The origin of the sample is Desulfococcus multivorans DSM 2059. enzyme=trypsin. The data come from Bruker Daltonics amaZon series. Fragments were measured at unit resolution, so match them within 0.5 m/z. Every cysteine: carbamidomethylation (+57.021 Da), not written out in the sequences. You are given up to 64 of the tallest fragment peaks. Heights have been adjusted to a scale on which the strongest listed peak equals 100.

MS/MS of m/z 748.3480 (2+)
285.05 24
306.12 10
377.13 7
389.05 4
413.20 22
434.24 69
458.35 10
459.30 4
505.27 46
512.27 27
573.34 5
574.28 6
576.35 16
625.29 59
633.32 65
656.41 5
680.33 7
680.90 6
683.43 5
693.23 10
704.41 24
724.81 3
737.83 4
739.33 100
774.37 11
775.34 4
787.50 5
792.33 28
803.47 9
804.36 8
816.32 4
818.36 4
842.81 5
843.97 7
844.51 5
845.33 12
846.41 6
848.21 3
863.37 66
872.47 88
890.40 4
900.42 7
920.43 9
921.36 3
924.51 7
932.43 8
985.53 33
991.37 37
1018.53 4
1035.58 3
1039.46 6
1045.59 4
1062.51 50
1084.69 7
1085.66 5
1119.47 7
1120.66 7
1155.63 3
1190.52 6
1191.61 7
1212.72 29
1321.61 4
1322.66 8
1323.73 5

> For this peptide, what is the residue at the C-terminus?
Arginine, R.

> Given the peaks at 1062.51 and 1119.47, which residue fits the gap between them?
gap=56.96; residue=glycine (G); residue mass=57.02

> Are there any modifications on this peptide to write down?
None.

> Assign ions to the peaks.
306.12 y2; 377.13 y3; 434.24 y4; 505.27 y5; 576.35 y6; 633.32 y7; 704.41 y8; 803.47 y9; 932.43 y10; 693.23 b6; 792.33 b7; 863.37 b8; 920.43 b9; 991.37 b10; 1062.51 b11; 1119.47 b12; 1190.52 b13; 1321.61 b14; 1191.61 y12-NH3; 774.37 b7-H2O; 845.33 b8-H2O; 739.33 precursor-H2O++; 921.36 b9 M+1

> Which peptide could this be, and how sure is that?
* GETFEEVAGAAGAMR | 0.99

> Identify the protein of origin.
Anthranilate phosphoribosyltransferase (trpD, S7TBM8), residues 48 to 62.

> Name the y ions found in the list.
y2, y3, y4, y5, y6, y7, y8, y9 and y10.